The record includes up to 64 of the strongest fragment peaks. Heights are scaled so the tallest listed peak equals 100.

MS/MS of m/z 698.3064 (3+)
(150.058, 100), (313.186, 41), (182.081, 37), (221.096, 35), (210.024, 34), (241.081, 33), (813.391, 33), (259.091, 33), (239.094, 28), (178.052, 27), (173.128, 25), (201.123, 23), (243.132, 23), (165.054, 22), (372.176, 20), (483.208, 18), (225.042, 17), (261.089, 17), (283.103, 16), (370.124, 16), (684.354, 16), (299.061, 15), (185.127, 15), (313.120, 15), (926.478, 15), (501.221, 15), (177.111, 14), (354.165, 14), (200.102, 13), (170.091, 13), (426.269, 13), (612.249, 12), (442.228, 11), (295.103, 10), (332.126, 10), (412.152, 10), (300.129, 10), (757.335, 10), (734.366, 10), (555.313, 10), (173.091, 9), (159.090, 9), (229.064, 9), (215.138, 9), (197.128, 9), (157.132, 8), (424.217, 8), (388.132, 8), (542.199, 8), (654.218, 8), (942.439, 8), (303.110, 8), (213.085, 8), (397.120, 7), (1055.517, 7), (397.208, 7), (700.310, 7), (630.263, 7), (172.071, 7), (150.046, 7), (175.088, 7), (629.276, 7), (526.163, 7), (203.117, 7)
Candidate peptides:
1. IAQLEEELEEEQGNMEAM, probability 99%
PTMs: none; Calculated mass: 2091.8977 Da; Precursor mass error: -0.1 ppm; Matched intensity: 38%; Observed mass: 2091.897 Da; Termini: one end was not made by the enzyme; Residues the ladder does not order: I1-A2, E10-E16
Matched peaks:
(150.058, 100) (y1), (313.186, 41) (b3), (182.081, 37) (n/a), (221.096, 35) (y2), (210.024, 34) (n/a), (241.081, 33) (n/a), (813.391, 33) (b7), (259.091, 33) (n/a), (239.094, 28) (n/a), (178.052, 27) (n/a), (173.128, 25) (n/a), (201.123, 23) (n/a), (243.132, 23) (n/a), (165.054, 22) (n/a), (372.176, 20) (internal-LEE), (483.208, 18) (n/a), (225.042, 17) (n/a), (261.089, 17) (n/a), (283.103, 16) (n/a), (370.124, 16) (internal-EEE-H2O), (684.354, 16) (b6), (299.061, 15) (n/a), (185.127, 15) (b2), (313.120, 15) (n/a), (926.478, 15) (b8), (501.221, 15) (n/a), (177.111, 14) (n/a), (354.165, 14) (internal-LEE-H2O), (200.102, 13) (n/a), (170.091, 13) (n/a), (426.269, 13) (b4), (612.249, 12) (n/a), (442.228, 11) (internal-AQLE), (295.103, 10) (n/a), (332.126, 10) (y3-H2O), (412.152, 10) (n/a), (300.129, 10) (internal-QGN), (757.335, 10) (n/a), (734.366, 10) (n/a), (555.313, 10) (b5), (173.091, 9) (n/a), (159.090, 9) (n/a), (229.064, 9) (n/a), (215.138, 9) (n/a), (197.128, 9) (n/a), (157.132, 8) (a2), (424.217, 8) (n/a), (388.132, 8) (internal-EEE), (542.199, 8) (n/a), (654.218, 8) (n/a), (942.439, 8) (n/a), (303.110, 8) (internal-GNM), (213.085, 8) (n/a), (397.120, 7) (n/a), (1055.517, 7) (b9), (397.208, 7) (n/a), (700.310, 7) (n/a), (630.263, 7) (n/a), (172.071, 7) (n/a), (150.046, 7) (n/a), (175.088, 7) (n/a), (629.276, 7) (n/a), (526.163, 7) (n/a), (203.117, 7) (n/a)

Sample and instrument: Sample species: Mus musculus. Sample conditions: strain: C57BL/6J; material: testis; time: 8 weeks of age; extract: calmodulin immunoprecipitation eluate. The proteins were cleaved with trypsin. Which instrument? Q Exactive HF. The software merged each recognised isotope cluster into one peak at charge 1.